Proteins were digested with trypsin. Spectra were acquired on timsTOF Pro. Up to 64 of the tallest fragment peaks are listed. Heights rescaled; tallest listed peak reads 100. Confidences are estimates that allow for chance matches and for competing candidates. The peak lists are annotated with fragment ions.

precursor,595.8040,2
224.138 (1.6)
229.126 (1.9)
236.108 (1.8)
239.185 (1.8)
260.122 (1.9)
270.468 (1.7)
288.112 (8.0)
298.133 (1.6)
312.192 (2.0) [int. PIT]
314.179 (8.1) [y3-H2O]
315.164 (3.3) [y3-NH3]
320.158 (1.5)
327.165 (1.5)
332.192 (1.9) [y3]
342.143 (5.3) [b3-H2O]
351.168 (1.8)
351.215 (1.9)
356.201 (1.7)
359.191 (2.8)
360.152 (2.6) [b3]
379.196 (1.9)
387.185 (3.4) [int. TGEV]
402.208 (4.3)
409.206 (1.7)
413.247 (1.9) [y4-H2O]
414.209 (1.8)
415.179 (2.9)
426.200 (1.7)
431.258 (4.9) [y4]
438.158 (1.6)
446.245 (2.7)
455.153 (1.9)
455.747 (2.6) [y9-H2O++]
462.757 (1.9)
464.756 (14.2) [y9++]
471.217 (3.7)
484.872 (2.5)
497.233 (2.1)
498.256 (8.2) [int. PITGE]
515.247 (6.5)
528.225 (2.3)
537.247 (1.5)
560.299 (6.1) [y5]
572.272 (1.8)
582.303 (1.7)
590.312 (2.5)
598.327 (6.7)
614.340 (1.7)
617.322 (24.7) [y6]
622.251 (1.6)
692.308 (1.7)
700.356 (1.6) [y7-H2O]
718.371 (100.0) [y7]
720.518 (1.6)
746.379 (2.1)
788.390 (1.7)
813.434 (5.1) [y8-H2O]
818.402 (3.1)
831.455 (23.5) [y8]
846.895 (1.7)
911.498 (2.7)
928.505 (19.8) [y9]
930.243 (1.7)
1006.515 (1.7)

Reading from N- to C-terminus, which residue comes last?
Lysine, written K.

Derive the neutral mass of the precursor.
Multiplying (m/z − 1.00728) by 2 gives a neutral mass of 1189.593 Da.

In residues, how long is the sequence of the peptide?
Length: 11 residues.

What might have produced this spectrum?
1. FDPITGEVQGK	99%

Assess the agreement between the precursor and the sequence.
Theoretical m/z = 595.8062, thus error = -3.7 ppm.

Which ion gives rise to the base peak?
The peak at m/z 718.371 belongs to y7, i.e. the last 7 residues (TGEVQGK), charge 1+.

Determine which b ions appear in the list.
b3.